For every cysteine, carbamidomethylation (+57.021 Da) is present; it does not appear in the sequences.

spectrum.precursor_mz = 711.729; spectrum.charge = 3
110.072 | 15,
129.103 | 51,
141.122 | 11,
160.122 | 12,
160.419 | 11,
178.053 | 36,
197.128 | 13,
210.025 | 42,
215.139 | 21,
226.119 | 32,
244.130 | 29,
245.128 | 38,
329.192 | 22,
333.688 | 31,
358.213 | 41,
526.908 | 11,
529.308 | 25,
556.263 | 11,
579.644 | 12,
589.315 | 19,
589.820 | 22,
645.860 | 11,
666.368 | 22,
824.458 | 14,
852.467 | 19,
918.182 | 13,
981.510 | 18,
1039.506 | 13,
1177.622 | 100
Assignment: ELDKPFLLPVESVHSIPGR
How sure: 0.90
Molecular formula: C98H157N25O28
Calculated monoisotopic mass: 2132.1630 Da
Share of listed intensity explained: 64%
Bond coverage: 8 of 18
Annotation: y3 = 329.192, y5 = 529.308, y6 = 666.368, y6++ = 333.688, y8 = 852.467, y9 = 981.510, y11 = 1177.622, y11++ = 589.315, y12++ = 645.860, y15++ = 824.458, a2 = 215.139, internal PV = 197.128, internal DK = 244.130, internal PF = 245.128, internal PFL = 358.213, immonium H = 110.072, y11++ M+1 = 589.820

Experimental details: Proteins were subjected to digestion with trypsin. Fragmentation by HCD; spectra measured on Q Exactive.